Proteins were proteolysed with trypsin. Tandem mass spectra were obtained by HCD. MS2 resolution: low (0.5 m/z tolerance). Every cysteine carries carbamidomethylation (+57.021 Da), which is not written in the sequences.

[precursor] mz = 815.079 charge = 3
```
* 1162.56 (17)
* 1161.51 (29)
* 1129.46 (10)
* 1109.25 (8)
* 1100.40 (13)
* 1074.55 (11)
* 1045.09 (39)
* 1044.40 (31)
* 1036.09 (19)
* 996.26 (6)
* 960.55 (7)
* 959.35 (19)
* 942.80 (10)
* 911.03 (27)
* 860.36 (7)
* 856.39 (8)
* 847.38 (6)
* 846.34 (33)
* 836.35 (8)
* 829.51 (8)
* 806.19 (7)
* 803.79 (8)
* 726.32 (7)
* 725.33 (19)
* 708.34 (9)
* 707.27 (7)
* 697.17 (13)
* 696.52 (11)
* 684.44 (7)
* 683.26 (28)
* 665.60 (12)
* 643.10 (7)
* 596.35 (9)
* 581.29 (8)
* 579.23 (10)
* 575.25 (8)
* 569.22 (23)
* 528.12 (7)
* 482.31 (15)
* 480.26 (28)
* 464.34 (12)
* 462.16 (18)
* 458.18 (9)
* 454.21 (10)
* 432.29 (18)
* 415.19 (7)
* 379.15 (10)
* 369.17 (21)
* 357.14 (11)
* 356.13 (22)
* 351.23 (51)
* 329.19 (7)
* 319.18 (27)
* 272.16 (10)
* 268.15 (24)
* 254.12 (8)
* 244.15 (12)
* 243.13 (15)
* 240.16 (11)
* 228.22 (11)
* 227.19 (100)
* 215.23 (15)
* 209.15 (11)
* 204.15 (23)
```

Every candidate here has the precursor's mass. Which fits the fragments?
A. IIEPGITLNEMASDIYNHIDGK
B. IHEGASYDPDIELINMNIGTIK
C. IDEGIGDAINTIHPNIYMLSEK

IIEPGITLNEMASDIYNHIDGK, choice A.

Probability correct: 99%
Explained peaks:
y2: 204.15
b2-H2O: 209.15
b2: 227.19
y3: 319.18
b3: 356.13
y4-NH3: 415.19
y4: 432.29
y8^2: 480.26
y5: 569.22
y10^2: 581.29
y6: 683.26
y6 isotope: 684.44
y14^2: 803.79
y7: 846.34
y7 isotope: 847.38
y15^2: 860.36
y16^2: 911.03
y8: 959.35
y18^2: 996.26
y19^2: 1044.40
y9: 1074.55
y20^2: 1109.25
y10: 1161.51
y10 isotope: 1162.56